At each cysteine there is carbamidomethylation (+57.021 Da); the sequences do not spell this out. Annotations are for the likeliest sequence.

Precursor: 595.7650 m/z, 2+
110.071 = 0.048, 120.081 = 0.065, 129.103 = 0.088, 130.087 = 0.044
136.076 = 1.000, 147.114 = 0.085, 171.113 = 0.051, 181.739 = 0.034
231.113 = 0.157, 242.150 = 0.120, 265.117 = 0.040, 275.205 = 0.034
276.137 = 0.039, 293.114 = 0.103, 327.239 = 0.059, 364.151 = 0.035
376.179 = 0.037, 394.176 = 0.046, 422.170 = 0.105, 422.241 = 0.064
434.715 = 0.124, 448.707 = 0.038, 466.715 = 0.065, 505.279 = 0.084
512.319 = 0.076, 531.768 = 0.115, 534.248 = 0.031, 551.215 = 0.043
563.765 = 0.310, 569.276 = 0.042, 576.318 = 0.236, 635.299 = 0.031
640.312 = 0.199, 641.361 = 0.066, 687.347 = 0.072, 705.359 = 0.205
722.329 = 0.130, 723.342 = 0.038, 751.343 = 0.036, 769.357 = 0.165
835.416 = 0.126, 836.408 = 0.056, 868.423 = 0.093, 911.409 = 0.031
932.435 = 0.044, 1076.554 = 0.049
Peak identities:
mz,ion
120.08,immonium F
129.10,y1-H2O
130.09,y1-NH3
136.08,immonium Y
147.11,y1
231.11,a2
265.12,internal-YE-CO
275.21,y2
276.14,internal-M(ox)K
293.11,internal-YE
364.15,internal-YEA
376.18,y6-H2O++
394.18,a3
422.17,b3
422.24,y3
434.72,y7-CH4SO++
466.72,y7++
505.28,y4-CH4SO
551.22,b4
563.77,precursor-CH4SO++
569.28,y4
576.32,y5-CH4SO
640.31,y5
705.36,y6-CH4SO
751.34,y6-H2O
769.36,y6
868.42,y7-CH4SO
932.44,y7
Sequences that fit:
- (pyro)-QFYEAM(ox)M(ox)KK 0.99
Modifications: cyclisation to pyroglutamate on the N-terminus, oxidation on M6 and oxidation on M7
Molecular formula: C53H79N11O16S2
Calculated monoisotopic mass: 1189.5148 Da
Precursor error: +0.6 ppm
Explained intensity: 75%
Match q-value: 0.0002
Protein: Holocytochrome-c1 synthase (CYT2, Q00873)
Location: 85-93

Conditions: This one is from Saccharomyces cerevisiae. The sample: material: mitochondria. The digest was prepared with trypsin. Mass spectrometer: Orbitrap Exploris 480.